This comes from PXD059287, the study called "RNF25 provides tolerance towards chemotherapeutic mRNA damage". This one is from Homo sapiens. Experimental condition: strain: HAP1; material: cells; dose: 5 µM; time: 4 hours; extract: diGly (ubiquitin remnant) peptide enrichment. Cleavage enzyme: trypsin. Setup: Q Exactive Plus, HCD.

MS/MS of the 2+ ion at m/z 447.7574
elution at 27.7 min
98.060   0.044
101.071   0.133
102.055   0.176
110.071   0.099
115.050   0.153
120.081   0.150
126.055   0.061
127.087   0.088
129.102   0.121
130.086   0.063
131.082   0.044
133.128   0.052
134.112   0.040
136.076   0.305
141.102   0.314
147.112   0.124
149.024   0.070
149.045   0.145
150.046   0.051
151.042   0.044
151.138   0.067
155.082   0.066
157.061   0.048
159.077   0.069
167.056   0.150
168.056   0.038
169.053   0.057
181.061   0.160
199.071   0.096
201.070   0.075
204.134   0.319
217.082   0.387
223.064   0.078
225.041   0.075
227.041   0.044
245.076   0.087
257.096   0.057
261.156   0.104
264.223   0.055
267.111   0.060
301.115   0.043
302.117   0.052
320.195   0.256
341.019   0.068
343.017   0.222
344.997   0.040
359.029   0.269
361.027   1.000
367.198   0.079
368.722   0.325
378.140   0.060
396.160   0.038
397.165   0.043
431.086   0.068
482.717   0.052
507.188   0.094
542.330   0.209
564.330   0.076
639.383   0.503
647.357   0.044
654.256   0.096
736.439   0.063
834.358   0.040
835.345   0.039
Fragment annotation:
  147.112 y1
  204.134 y2
  261.156 y3
  542.330 y6
  639.383 y7
  320.195 y7^2
  736.439 y8
  368.722 y8^2
  159.077 b2
  129.102 y1-H2O
  130.086 y1-NH3
  131.082 a2
Rank 1: TGPPPALGGK, very high, 99%
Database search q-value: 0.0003
Protein: Zinc finger protein 516 (ZNF516, Q92618)
Measured neutral mass: 893.500 Da
Order not fixed by the main ion series: T1-G2, P5-L7